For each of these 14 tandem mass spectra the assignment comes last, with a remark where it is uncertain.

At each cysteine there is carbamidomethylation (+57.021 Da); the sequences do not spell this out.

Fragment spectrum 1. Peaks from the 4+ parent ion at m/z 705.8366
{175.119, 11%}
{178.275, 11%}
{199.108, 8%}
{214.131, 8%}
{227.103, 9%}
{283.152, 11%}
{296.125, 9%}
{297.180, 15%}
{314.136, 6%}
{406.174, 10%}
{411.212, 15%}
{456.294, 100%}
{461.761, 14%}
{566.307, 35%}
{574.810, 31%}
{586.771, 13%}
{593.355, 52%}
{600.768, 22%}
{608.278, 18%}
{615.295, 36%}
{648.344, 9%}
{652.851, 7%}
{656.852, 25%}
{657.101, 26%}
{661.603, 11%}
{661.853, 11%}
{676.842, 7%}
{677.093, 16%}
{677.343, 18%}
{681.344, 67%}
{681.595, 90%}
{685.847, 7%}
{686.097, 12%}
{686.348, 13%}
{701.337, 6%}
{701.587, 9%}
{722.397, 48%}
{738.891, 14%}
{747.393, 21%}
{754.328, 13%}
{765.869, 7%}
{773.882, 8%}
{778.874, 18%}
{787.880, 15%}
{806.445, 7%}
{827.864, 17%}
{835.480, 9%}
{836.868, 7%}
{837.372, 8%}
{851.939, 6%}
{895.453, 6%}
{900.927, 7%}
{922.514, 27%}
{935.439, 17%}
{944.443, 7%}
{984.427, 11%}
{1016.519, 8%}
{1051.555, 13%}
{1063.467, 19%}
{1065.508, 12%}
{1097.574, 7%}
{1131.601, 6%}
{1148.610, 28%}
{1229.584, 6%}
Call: RGS(+79.97)QPSTPRLS(+79.97)PTFPESIEHPLAR
Estimated confidence: uncertain, 55%
Alternatives: RGS(+79.97)QPST(+79.97)PRLSPTFPESIEHPLAR [outside chance, 20%]; RGS(+79.97)QPS(+79.97)TPRLSPTFPESIEHPLAR [outside chance, 15%]
Annotated peaks under the best match: y(1) 175.12; y(4) 456.29; y(5) 593.36; y(5)++ 297.18; y(6) 722.40; y(7) 835.48; y(8) 922.51; y(8)++ 461.76; y(9) 1051.56; y(10) 1148.61; y(10)++ 574.81; y(11)++ 648.34; y(13)++ 747.39; b(2) 214.13; b(14)++ 836.87; b(3)-H3PO4 283.15; b(4)-H3PO4 411.21; b(11)-H3PO4 1229.58; b(11)-H3PO4++ 615.30; b(13)-H2O++ 754.33; b(14)-H3PO4++ 787.88; b(14)-H2O++ 827.86; b(16)-H3PO4++ 900.93; b(17)-H3PO4++ 944.44; b(17)-H2O++ 984.43; b(19)-H3PO4++ 1065.51; precursor-H3PO4++++ 681.34; precursor-H2O++++ 701.34; precursor-NH3++++ 701.59; internal-TP 199.11; internal-PE 227.10; internal-PES-H2O 296.13; internal-PES 314.14; precursor-H3PO4++++ isotope 681.60; b(14)++ isotope 837.37

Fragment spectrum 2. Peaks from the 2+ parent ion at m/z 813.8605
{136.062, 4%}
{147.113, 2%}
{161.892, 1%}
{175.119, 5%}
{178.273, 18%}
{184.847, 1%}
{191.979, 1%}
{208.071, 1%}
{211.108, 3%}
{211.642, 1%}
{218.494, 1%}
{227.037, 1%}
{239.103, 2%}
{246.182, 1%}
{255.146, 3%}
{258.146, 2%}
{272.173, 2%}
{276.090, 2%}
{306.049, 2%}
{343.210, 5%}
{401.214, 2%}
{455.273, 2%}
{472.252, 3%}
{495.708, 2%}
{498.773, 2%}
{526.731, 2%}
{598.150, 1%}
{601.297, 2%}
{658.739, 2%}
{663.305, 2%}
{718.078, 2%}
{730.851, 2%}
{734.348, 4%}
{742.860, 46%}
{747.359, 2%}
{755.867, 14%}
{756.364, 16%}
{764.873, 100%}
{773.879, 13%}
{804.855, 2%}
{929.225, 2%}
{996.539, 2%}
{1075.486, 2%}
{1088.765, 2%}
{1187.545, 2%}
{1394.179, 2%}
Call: RKTS(+79.97)QSEEEEAPR
Estimated confidence: uncertain, 50%
Alternatives: RKTSQS(+79.97)EEEEAPR [outside chance, 30%]; RKT(+79.97)SQSEEEEAPR [outside chance, 20%]
Annotated peaks under the best match: y(1) 175.12; y(2) 272.17; y(3) 343.21; y(4) 472.25; y(5) 601.30; y(2)-NH3 255.15; b(4)-H3PO4 455.27; b(5)-H2O 663.31; precursor-H3PO4++ 764.87; precursor-H2O++ 804.86

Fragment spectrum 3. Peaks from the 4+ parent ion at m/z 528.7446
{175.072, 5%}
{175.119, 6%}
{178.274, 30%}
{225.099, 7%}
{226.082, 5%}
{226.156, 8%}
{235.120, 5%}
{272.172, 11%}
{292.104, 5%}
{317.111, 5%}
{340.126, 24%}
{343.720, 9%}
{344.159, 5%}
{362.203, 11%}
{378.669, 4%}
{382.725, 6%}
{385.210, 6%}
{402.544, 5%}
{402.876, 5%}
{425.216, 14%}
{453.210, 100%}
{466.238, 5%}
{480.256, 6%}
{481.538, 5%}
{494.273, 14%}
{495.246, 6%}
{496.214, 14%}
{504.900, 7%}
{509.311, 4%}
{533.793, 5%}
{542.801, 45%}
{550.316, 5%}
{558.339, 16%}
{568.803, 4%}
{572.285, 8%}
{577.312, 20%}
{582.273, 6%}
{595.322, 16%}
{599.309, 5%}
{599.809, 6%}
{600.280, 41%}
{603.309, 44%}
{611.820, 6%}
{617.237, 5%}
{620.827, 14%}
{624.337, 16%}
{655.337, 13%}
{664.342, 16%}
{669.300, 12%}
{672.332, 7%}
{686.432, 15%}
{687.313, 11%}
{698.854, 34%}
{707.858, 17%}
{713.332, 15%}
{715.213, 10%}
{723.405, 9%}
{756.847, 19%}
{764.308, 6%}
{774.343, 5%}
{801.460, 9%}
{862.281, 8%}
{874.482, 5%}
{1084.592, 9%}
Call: HSDLFSSSS(+79.97)PWDKGTKPR
Estimated confidence: secure, 98%
Calculated monoisotopic mass: 2110.9473 Da | Error: +0.9 ppm
Annotated peaks: y(1) 175.12; y(2) 272.17; y(5) 558.34; y(6) 686.43; y(6)++ 343.72; y(7) 801.46; y(8)++ 494.27; y(9) 1084.59; y(9)++ 542.80; y(9)+++ 362.20; y(12)++ 713.33; y(13)++ 756.85; y(13)+++ 504.90; b(2) 225.10; b(3) 340.13; b(4) 453.21; b(5) 600.28; b(6) 687.31; b(6)++ 344.16; b(7) 774.34; y(9)-H2O++ 533.79; y(10)-H3PO4++ 577.31; y(11)-H3PO4++ 620.83; y(12)-H3PO4++ 664.34; y(13)-H3PO4++ 707.86; b(5)-H2O 582.27; b(6)-H2O 669.30; b(7)-H2O++ 378.67; a(4) 425.22; a(5) 572.29; internal-SS 175.07; internal-KP 226.16

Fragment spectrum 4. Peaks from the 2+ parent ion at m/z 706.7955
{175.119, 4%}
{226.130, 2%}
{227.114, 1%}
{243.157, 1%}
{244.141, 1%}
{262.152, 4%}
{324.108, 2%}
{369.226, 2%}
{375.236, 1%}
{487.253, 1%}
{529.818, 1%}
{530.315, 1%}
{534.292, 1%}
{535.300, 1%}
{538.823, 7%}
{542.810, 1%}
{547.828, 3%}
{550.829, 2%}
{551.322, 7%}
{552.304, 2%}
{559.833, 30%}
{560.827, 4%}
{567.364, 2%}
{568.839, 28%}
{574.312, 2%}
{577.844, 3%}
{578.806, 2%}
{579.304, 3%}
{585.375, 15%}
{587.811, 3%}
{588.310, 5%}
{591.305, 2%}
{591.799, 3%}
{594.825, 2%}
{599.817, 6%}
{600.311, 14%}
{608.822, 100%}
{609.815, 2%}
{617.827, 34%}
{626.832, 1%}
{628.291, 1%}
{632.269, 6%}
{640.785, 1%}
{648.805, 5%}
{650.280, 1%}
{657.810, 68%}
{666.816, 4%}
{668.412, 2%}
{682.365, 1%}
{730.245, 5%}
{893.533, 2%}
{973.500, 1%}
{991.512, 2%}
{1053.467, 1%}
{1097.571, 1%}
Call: S(+79.97)RS(+79.97)RT(+79.97)PLISR
Estimated confidence: secure, 98%
Calculated monoisotopic mass: 1411.5775 Da | Error: -0.8 ppm
Annotated peaks: y(1) 175.12; y(2) 262.15; y(3) 375.24; y(5) 585.38; b(2) 324.11; y(2)-H2O 244.14; y(5)-H2O 567.36; y(6)-H3PO4 668.41; y(8)-H3PO4 991.51; y(9)-H3PO4++ 574.31; b(2)-H3PO4 226.13; b(5)-H3PO4 730.25; b(8)-H3PO4 1053.47; precursor-H3PO4++ 657.81

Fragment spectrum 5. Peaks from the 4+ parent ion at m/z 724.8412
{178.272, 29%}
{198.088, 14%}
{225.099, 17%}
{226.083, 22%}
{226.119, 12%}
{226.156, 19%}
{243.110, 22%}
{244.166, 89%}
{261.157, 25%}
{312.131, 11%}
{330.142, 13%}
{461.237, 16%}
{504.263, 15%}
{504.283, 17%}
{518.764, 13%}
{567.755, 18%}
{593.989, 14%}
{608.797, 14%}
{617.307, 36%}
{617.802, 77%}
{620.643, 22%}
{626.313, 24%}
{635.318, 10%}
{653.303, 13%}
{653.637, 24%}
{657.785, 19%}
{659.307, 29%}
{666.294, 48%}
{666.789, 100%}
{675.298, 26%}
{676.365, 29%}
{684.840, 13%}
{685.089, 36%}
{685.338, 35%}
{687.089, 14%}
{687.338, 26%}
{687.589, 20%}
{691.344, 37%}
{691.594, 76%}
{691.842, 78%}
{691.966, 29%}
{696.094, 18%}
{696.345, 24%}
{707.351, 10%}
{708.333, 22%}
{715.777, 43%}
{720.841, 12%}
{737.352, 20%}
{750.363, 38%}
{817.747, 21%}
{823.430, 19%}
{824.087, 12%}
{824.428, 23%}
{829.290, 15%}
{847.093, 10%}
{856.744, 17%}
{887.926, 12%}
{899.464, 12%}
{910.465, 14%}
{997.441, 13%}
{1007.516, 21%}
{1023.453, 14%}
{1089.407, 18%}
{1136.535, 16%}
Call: not identified

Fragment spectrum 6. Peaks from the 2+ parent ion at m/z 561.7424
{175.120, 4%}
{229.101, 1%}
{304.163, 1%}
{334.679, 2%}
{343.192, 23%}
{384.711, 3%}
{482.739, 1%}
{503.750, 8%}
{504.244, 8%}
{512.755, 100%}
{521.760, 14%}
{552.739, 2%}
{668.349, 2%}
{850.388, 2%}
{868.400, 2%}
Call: none found

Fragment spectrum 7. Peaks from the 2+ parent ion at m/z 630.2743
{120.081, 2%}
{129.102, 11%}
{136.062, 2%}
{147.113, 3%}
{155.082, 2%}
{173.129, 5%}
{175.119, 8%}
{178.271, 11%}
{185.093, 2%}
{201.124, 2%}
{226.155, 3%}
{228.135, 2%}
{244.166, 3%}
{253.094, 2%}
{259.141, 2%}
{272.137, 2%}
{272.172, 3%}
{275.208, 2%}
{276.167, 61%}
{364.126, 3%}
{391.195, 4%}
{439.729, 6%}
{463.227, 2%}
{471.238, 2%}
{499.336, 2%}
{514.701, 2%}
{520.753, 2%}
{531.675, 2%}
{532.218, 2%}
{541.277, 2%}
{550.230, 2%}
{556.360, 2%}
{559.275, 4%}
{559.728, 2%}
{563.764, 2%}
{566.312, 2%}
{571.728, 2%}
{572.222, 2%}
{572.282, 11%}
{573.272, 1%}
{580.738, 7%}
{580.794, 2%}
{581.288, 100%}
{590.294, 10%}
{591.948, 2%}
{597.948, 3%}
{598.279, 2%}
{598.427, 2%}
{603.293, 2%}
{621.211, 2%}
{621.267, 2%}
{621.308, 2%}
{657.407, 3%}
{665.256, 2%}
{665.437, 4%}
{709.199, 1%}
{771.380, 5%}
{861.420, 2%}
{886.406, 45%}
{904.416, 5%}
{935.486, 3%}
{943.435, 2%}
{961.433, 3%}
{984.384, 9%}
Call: no peptide assigned

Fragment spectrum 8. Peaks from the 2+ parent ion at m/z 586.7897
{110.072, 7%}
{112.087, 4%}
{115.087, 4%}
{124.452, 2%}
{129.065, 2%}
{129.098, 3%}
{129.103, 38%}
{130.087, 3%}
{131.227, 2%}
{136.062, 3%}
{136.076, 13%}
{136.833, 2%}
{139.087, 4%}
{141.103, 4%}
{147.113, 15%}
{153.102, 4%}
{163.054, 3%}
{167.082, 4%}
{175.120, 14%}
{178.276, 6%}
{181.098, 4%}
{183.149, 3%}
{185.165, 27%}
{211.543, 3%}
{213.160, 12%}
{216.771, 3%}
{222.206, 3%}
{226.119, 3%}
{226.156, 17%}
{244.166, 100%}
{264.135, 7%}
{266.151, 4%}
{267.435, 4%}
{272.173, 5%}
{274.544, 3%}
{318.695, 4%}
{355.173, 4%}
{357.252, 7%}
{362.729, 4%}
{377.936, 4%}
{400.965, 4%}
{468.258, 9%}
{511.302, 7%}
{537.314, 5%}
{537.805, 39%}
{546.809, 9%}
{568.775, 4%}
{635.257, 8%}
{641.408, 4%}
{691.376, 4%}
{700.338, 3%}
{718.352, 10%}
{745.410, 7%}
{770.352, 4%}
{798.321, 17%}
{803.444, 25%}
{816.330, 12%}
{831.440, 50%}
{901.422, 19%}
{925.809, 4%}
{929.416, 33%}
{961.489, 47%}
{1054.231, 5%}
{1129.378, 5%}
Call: RES(+79.97)LSYIPK
Estimated confidence: secure, 98%
Calculated monoisotopic mass: 1171.5638 Da | Error: +0.9 ppm
Annotated peaks: y(1) 147.11; y(2) 244.17; y(3) 357.25; b(6) 816.33; b(7) 929.42; y(1)-H2O 129.10; y(1)-NH3 130.09; y(2)-H2O 226.16; b(3)-H3PO4 355.17; b(4)-H3PO4 468.26; b(5)-H2O 635.26; b(6)-H3PO4 718.35; b(6)-H2O 798.32; b(7)-H3PO4 831.44; a(7) 901.42; precursor-H3PO4++ 537.81; imm. R-NH3 112.09; imm. Y 136.08

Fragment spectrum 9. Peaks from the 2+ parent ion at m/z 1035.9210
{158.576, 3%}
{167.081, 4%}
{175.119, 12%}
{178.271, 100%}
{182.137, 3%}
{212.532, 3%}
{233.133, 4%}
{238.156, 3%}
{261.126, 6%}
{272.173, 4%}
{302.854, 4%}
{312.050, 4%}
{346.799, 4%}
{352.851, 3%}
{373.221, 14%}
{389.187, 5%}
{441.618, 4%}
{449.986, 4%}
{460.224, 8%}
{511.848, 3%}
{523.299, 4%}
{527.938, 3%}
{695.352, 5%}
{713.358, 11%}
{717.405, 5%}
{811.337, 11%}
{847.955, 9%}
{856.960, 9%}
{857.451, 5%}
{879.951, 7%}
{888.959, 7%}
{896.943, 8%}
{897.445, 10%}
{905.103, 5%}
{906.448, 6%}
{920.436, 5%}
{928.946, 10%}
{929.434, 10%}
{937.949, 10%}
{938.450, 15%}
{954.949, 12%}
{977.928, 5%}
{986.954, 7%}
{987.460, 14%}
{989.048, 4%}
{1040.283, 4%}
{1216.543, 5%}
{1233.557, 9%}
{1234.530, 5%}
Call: M(+15.99)LQAIS(+79.97)PKQS(+79.97)PSSS(+79.97)PTR
Estimated confidence: favoured, 75%
Alternatives: M(+15.99)LQAIS(+79.97)PKQS(+79.97)PSS(+79.97)SPTR [outside chance, 10%]; M(+15.99)LQAIS(+79.97)PKQS(+79.97)PS(+79.97)SSPTR [outside chance, 10%]
Annotated peaks under the best match: y(1) 175.12; y(3) 373.22; y(7) 811.34; b(2) 261.13; b(3) 389.19; b(4) 460.22; y(7)-H3PO4 713.36; y(11)-H3PO4 1233.56; a(2) 233.13

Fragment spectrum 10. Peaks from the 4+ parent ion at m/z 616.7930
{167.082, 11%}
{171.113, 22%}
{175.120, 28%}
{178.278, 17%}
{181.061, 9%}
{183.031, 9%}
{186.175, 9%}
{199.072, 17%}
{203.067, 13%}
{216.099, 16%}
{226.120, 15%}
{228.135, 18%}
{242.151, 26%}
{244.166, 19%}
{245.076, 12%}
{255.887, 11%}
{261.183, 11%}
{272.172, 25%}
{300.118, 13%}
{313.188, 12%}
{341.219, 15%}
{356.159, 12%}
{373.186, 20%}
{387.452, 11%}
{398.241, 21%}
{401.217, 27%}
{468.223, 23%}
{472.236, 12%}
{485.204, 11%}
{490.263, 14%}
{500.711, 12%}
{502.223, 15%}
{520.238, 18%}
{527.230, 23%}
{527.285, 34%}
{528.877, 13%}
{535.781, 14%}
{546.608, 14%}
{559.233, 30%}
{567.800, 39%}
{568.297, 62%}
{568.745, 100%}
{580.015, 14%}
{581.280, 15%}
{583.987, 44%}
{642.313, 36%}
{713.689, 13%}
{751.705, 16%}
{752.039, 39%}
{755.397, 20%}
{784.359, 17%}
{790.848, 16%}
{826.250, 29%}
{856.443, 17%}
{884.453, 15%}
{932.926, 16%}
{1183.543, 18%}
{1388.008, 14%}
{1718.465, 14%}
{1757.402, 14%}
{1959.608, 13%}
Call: LNEDKPKETKS(+79.97)EETLDEGPPK
Estimated confidence: favoured, 70%
Alternatives: LNEDKPKET(+79.97)KSEETLDEGPPK [outside chance, 25%]
Annotated peaks under the best match: y(2) 244.17; y(3) 341.22; y(3)++ 171.11; y(4) 398.24; y(5) 527.29; y(6) 642.31; y(7) 755.40; y(8) 856.44; y(16)++ 932.93; y(20)+++ 784.36; b(2) 228.14; y(11)-H3PO4 1183.54

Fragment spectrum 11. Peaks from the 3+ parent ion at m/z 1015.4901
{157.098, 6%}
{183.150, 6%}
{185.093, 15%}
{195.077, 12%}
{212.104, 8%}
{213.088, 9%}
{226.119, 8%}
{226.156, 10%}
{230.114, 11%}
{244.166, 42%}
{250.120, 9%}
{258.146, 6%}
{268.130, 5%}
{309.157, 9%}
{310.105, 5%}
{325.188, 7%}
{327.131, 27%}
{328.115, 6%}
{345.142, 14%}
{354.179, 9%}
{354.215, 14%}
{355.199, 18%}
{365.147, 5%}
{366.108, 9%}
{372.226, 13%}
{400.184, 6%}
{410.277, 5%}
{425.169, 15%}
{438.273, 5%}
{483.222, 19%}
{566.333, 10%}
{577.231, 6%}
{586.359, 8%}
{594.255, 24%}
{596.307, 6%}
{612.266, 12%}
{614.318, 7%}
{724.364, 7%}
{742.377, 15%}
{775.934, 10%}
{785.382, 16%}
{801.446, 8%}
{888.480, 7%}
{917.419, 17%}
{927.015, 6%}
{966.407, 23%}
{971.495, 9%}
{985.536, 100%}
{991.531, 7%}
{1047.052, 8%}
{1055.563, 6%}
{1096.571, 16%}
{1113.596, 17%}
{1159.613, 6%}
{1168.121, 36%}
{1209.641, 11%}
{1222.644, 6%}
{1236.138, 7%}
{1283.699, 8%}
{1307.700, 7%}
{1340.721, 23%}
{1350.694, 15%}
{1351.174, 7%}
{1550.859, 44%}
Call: QTDPST(+79.97)PQQESSKPLGGIQPSSQTIQPK
Estimated confidence: probable, 90%
Alternatives: QTDPS(+79.97)TPQQESSKPLGGIQPSSQTIQPK [outside chance, 5%]
Calculated monoisotopic mass: 3043.4499 Da | Error: -0.5 ppm
Annotated peaks under the best match: y(2) 244.17; y(3) 372.23; y(5) 586.36; y(7) 801.45; y(8) 888.48; y(9) 985.54; y(10) 1113.60; y(12) 1283.70; y(13) 1340.72; y(15) 1550.86; y(15)++ 775.93; y(18)++ 927.02; y(19)++ 991.53; y(20)++ 1055.56; y(22)++ 1168.12; b(2) 230.11; b(3) 345.14; y(2)-H2O 226.16; y(3)-H2O 354.22; y(3)-NH3 355.20; y(10)-NH3 1096.57; y(11)-NH3 1209.64; y(20)-NH3++ 1047.05; y(22)-NH3++ 1159.61; b(2)-H2O 212.10; b(2)-NH3 213.09; b(3)-H2O 327.13; b(3)-NH3 328.12; b(4)-NH3 425.17; b(6)-H3PO4 612.27; internal-PS-CO 157.10; internal-PS 185.09; internal-PQ 226.12; internal-PLGG 325.19; internal-PQQ 354.18; internal-PST(+79.97) 366.11; internal-QPSS 400.18; internal-PLGGI 438.27; internal-PQQE 483.22; internal-PLGGIQ 566.33; internal-PSSQTI 614.32

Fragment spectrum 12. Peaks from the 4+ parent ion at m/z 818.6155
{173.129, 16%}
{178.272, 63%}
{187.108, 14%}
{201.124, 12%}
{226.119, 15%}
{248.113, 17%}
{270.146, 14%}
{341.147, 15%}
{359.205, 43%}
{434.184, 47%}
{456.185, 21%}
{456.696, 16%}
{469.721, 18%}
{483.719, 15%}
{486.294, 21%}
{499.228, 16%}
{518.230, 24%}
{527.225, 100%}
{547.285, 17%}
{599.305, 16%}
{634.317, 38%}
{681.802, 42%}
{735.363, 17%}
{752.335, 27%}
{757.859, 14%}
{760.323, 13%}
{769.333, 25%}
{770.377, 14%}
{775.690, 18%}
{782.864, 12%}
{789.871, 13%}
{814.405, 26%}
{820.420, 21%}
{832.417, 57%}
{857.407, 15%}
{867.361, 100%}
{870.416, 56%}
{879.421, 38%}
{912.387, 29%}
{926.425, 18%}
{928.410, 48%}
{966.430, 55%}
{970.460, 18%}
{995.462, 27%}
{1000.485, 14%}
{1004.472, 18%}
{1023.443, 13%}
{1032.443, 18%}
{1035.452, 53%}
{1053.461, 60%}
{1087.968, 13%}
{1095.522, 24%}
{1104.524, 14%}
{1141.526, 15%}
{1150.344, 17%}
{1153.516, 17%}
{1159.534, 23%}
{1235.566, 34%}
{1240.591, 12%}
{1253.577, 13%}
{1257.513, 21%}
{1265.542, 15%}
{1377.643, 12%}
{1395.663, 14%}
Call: SGSSHAPQDVSLSYPQHHVGNSS(+79.97)PTSTSPSR
Estimated confidence: favoured, 80%
Alternatives: SGSSHAPQDVSLSYPQHHVGNS(+79.97)SPTSTSPSR [outside chance, 20%]
Annotated peaks under the best match: y(3) 359.21; y(5) 547.29; y(6) 634.32; y(7) 735.36; y(8) 832.42; y(12) 1257.51; y(17)++ 928.41; y(21)++ 1153.52; b(5) 456.19; b(6) 527.23; b(8) 752.34; b(9) 867.36; b(9)++ 434.18; b(10) 966.43; b(10)++ 483.72; b(11) 1053.46; b(13) 1253.58; y(8)-H2O 814.41; y(12)-H3PO4 1159.53; y(14)-H3PO4 1395.66; y(17)-H3PO4++ 879.42; y(19)-H3PO4++ 1004.47; y(21)-H3PO4++ 1104.52; b(11)-H2O 1035.45; b(11)-H2O++ 518.23; b(13)-H2O 1235.57; a(6) 499.23; internal-SL-CO 173.13; internal-VS 187.11; internal-SL 201.12; internal-PQ 226.12; internal-PQD 341.15; internal-PQHHV 599.31

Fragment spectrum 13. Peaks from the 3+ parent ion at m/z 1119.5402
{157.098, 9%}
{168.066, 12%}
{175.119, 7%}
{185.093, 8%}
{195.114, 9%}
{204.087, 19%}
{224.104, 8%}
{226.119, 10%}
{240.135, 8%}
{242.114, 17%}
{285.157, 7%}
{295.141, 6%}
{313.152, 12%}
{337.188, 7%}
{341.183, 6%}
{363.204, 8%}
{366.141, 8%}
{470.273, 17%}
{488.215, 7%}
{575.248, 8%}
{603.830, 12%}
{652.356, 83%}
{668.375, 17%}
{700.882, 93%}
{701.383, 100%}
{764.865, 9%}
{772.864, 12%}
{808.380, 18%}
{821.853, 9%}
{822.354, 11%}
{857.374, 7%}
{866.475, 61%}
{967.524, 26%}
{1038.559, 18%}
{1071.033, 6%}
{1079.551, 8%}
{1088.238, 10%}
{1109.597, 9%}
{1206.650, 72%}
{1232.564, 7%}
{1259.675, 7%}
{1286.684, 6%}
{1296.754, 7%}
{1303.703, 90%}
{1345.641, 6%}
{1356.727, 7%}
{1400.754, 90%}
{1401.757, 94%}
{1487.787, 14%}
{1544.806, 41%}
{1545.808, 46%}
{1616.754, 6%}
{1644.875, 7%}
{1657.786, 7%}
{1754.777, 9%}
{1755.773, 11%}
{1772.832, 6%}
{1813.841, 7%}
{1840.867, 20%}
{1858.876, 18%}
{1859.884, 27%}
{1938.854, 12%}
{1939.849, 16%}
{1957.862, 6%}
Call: SPGAFDMS(+79.97)GVRGSLAEAVGSPPPAATPTPTPPTR
Estimated confidence: uncertain, 55%
Alternatives: SPGAFDMSGVRGS(+79.97)LAEAVGSPPPAATPTPTPPTR [uncertain, 40%]
Annotated peaks under the best match: y(1) 175.12; y(4) 470.27; y(6) 668.38; y(8) 866.48; y(9) 967.52; y(10) 1038.56; y(11) 1109.60; y(12) 1206.65; y(12)++ 603.83; y(13) 1303.70; y(13)++ 652.36; y(14) 1400.75; y(14)++ 700.88; y(15) 1487.79; y(16) 1544.81; b(2) 185.09; b(3) 242.11; b(4) 313.15; b(6) 575.25; b(16)++ 821.85; b(17)++ 857.37; y(13)-NH3 1286.68; b(3)-H2O 224.10; b(4)-H2O 295.14; b(16)-H3PO4++ 772.86; b(17)-H3PO4++ 808.38; b(20)-H3PO4 1858.88; b(20)-H2O 1938.85; a(2) 157.10; a(4) 285.16; internal-PP 195.11; internal-PGA 226.12; internal-PAA 240.14; internal-PPAA 337.19; internal-VGSP 341.18; internal-PPPA 363.20; internal-PGAFD 488.22; y(14)++ isotope 701.38; b(16)++ isotope 822.35; y(14) isotope 1401.76; y(16) isotope 1545.81; b(20)-H3PO4 isotope 1859.88; b(20)-H2O isotope 1939.85

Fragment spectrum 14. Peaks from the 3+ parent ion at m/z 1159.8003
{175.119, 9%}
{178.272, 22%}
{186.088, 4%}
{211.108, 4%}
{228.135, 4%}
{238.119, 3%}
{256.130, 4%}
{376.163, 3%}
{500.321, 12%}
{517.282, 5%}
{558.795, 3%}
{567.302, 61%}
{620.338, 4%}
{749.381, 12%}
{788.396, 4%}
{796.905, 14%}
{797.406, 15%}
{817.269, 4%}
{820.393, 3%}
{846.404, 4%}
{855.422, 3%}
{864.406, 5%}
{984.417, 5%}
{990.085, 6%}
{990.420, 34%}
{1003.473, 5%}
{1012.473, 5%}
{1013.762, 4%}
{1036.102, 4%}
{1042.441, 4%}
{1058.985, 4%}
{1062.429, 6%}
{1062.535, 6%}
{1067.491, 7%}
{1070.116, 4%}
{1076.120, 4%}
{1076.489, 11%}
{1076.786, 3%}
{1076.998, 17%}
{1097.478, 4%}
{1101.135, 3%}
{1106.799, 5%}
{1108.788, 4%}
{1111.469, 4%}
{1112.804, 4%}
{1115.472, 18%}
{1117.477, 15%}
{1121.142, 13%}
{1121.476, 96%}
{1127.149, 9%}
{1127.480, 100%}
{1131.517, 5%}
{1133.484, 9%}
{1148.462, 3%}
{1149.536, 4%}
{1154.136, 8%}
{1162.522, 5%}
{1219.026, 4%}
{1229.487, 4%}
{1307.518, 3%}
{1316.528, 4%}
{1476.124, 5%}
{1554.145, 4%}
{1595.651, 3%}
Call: unknown

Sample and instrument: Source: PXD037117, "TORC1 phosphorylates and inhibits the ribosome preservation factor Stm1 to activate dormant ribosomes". Species in the dataset: Saccharomyces cerevisiae and Homo sapiens. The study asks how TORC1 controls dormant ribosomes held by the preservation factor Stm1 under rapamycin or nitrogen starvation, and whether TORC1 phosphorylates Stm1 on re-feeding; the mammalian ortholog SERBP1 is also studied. Mass spectrometer used: Orbitrap Fusion Lumos.